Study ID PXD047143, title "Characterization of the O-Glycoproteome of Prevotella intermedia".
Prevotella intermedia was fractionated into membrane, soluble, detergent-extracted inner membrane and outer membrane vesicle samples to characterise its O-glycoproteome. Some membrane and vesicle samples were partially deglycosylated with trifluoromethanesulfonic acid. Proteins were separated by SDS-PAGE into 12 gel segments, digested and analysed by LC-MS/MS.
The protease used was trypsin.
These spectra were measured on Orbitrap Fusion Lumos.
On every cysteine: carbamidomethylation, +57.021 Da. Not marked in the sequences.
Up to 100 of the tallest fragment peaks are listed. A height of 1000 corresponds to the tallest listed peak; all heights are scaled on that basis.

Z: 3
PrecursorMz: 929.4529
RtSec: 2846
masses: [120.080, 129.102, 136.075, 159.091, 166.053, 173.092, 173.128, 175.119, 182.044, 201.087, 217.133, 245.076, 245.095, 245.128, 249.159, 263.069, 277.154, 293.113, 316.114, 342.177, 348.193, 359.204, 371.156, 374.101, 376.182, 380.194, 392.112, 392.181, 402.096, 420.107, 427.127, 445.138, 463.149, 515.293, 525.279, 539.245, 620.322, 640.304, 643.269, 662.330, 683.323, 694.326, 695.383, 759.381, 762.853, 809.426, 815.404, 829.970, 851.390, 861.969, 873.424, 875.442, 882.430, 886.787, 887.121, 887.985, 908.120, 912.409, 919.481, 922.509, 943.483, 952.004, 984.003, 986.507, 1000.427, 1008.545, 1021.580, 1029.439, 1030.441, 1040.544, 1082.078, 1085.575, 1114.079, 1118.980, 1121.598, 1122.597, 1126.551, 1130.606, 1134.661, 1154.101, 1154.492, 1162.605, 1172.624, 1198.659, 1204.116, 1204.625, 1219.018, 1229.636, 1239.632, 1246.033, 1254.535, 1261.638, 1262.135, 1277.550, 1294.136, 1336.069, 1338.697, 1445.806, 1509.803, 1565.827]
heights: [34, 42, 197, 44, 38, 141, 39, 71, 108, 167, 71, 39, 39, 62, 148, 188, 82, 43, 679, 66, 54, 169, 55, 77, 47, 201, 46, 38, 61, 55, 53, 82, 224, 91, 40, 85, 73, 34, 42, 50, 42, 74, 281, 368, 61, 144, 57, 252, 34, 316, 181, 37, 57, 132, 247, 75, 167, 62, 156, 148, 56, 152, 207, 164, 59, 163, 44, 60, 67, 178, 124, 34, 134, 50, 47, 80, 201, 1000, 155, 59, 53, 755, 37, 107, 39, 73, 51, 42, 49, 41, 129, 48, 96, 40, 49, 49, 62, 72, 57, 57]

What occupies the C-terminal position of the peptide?
Arginine, written R.

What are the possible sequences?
{"AEDM[Oxidation]PFLEDGRPVDLVLNPM[Oxidation]GVPSR": "confident"}

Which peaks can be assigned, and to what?
- 120.08: imm(F)
- 173.09: a2+
- 175.12: y1+
- 201.09: b2+
- 217.13: internal-PF-CO
- 245.08: internal-ED
- 245.10: internal-M[Oxidation]P
- 245.13: internal-PF
- 263.07: internal-DM[Oxidation]
- 316.11: b3+
- 342.18: y3-NH3+
- 348.19: y7-CH4SO++
- 359.20: y3+
- 374.10: internal-EDM[Oxidation]-H2O
- 380.19: y7++
- 392.11: internal-EDM[Oxidation]
- 445.14: b4-H2O+
- 463.15: b4+
- 515.29: y5+
- 643.27: b6-CH4SO+
- 662.33: y6+
- 695.38: y7-CH4SO+
- 759.38: y7+
- 809.43: y8-CH4SO+
- 829.97: y16-CH4SO++
- 851.39: b15++
- 861.97: y16++
- 873.42: y8+
- 908.12: p-CH4SO+++
- 919.48: y17++
- 922.51: y9-CH4SO+
- 952.00: y18-CH4SO++
- 984.00: y18++
- 986.51: y9+
- 1000.43: b9-CH4SO+
- 1008.55: y19-CH4SO++
- 1021.58: y10-CH4SO+
- 1040.54: y19++
- 1082.08: y20-CH4SO++
- 1085.58: y10+
- 1114.08: y20++
- 1130.61: y21-CH4SO++
- 1134.66: y11-CH4SO+
- 1154.10: y21-NH3++
- 1162.61: y21++
- 1198.66: y11+
- 1277.55: b11+
- 1445.81: y14-CH4SO+
- 1509.80: y14+

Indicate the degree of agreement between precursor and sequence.
We calculate m/z 929.4544, so the error is -1.7 ppm.

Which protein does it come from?
DNA-directed RNA polymerase subunit beta (rpoB, A0A2D3LHQ5), residues 1065 to 1089.